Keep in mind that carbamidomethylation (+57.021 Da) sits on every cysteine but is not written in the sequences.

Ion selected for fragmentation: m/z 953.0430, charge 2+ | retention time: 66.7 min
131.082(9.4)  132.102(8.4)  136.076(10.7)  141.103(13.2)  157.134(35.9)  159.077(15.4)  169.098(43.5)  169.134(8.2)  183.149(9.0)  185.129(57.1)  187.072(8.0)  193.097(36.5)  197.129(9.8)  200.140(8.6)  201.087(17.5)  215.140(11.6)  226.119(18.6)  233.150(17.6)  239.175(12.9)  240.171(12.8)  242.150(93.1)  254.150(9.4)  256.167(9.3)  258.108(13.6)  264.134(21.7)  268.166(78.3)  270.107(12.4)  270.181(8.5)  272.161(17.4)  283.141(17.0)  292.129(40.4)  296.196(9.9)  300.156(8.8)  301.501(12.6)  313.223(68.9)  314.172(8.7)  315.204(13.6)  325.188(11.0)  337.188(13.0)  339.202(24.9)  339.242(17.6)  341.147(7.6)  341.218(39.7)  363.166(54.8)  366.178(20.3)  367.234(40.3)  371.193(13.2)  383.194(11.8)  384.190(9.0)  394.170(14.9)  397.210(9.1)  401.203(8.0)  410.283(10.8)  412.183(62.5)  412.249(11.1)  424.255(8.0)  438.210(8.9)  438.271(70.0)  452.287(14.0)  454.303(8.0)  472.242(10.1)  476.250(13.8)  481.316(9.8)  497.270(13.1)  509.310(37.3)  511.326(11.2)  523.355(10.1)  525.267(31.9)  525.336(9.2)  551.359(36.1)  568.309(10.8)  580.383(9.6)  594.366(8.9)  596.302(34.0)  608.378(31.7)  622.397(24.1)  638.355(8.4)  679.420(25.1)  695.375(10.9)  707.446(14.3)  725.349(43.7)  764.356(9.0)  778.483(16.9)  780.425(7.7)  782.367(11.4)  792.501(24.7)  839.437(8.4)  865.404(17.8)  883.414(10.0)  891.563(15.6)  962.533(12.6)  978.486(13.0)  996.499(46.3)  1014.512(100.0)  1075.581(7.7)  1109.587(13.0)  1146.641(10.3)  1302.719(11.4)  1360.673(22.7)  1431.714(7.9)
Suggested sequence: ALGVPAVVALPGAGELAEGTL
Posterior probability: 0.70
Alternatives: ALGVPAVVALPGAGEIAEGTL (0.30)
The sequence fits with Ile and with Leu.
Neutral mass: 1904.071 Da
Fragment matches under the best match: 132.102 y1, 157.134 a2, 185.129 b2, 215.140 y2-H2O, 226.119 int PGA, 233.150 y2, 242.150 b3, 254.150 int GVP, 258.108 int AGE, 268.166 int VPA, 270.181 int LGV, 272.161 y3-H2O, 283.141 int PGAG, 300.156 int GEL, 313.223 a4, 314.172 int ELA, 325.188 int GVPA, 339.202 int ALPG, 341.218 b4, 367.234 int LGVP, 371.193 int AGEL, 401.203 y4-H2O, 412.183 int PGAGE, 438.271 b5, 472.242 y5-H2O, 481.316 a6, 509.310 b6, 525.267 int PGAGEL, 551.359 int PAVVAL, 580.383 a7, 608.378 b7, 707.446 b8, 778.483 b9, 891.563 b10, 996.499 y11-H2O, 1014.512 y11, 1109.587 y12-H2O

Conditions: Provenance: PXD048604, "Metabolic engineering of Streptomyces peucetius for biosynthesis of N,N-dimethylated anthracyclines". Sample from Streptomyces peucetius subsp. caesius. Protein digestion was performed with trypsin. Recorded with HCD fragmentation (instrument: Q Exactive HF).